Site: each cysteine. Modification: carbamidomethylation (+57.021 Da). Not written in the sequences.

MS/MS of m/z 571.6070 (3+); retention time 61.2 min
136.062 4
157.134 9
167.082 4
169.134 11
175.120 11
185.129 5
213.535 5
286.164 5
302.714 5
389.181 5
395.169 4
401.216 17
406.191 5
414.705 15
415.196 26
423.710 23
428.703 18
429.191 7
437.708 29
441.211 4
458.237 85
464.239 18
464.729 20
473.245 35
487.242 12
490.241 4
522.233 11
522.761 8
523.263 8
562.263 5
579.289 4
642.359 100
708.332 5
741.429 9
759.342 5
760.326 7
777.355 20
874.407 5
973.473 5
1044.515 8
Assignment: QEHLAES(ph)PVALGPER
Reliability: very high
Molecular formula: C70H114N21O27P
Calculated mass: 1711.7931 Da
Precursor error: +3.6 ppm
Explained intensity: 63%
Backbone bonds with an ion: 9 of 14
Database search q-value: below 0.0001
Species: Homo sapiens
Measured neutral mass: 1711.799 Da
Fragment annotation: 157.134: internal LA-CO; 175.120: y_1; 185.129: internal LA; 286.164: y_5++; 389.181: b_7-H3PO4++; 395.169: b_3; 401.216: y_3; 437.708: b_8-H3PO4++; 441.211: y_4-NH3; 458.237: y_4; 487.242: b_9-H3PO4++; 490.241: b_4-H2O; 522.761: b_10-H3PO4++; 523.263: b_10-H3PO4++ iso1; 562.263: b_5-NH3; 579.289: b_5; 642.359: y_6; 708.332: b_6; 741.429: y_7; 777.355: b_7-H3PO4; 874.407: b_8-H3PO4; 973.473: b_9-H3PO4; 1044.515: b_10-H3PO4

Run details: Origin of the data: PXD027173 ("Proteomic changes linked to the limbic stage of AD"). The sample derives from Homo sapiens. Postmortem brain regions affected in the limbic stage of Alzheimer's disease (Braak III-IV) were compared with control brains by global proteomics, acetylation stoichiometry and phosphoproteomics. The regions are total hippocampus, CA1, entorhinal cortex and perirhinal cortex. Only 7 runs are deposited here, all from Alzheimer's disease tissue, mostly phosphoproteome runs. The sample: material: brain tissue, perirhinal cortex; clinical group: Alzheimer's disease (Braak stage III-IV); extract: Fe(III)-IMAC phosphopeptide enrichment. The protein sample was treated with trypsin for digestion. Run on Q Exactive HF, fragmented with HCD.